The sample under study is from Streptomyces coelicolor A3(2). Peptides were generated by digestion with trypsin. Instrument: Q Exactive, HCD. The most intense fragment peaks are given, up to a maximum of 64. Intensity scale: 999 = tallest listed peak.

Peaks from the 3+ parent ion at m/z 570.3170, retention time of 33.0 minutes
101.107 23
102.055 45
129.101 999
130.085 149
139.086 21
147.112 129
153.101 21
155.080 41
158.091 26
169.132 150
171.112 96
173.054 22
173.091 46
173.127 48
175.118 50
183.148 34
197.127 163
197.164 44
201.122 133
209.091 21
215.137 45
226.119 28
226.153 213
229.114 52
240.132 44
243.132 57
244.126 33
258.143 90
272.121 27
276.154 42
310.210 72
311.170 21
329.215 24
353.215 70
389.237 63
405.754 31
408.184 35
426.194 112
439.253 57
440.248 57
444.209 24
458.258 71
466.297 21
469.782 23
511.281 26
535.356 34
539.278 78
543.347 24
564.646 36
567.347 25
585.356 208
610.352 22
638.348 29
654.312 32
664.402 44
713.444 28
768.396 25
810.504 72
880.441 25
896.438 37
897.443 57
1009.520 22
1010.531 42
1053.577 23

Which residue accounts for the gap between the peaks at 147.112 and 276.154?
Measured gap 129.042 versus residue mass 129.043: a match to glutamate (E).

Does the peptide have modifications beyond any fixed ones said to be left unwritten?
Nope.

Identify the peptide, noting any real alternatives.
1. EAKDLVDGAPKPVLEK	99%

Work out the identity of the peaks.
129.10 is y_1-H2O, 585.36 is y_5, 130.09 is y_1-NH3, 147.11 is y_1, 426.19 is b_4-H2O, 258.14 is y_2-H2O, 539.28 is b_5-H2O, 310.21 is internal-PVL, 810.50 is y_7, 389.24 is y_3, 439.25 is internal-PVLE, 173.09 is a_2, 102.06 is a_1, 664.40 is internal-PKPVLE, 276.15 is y_2, 564.65 is precursor-NH3+++, 535.36 is internal-PKPVL, 405.75 is y_7++, 638.35 is b_6-H2O, 713.44 is y_6, 272.12 is internal-VDG, 567.35 is y_5-H2O, 444.21 is b_4, 469.78 is y_9++, 101.11 is K immonium, 1053.58 is y_10, 311.17 is b_3-H2O

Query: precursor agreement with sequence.
We calculate m/z 570.3208, so the error is -6.7 ppm.

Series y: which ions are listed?
y1, y2, y3, y5, y6, y7, y9 and y10.

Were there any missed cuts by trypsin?
1, after K3.

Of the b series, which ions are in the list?
b4.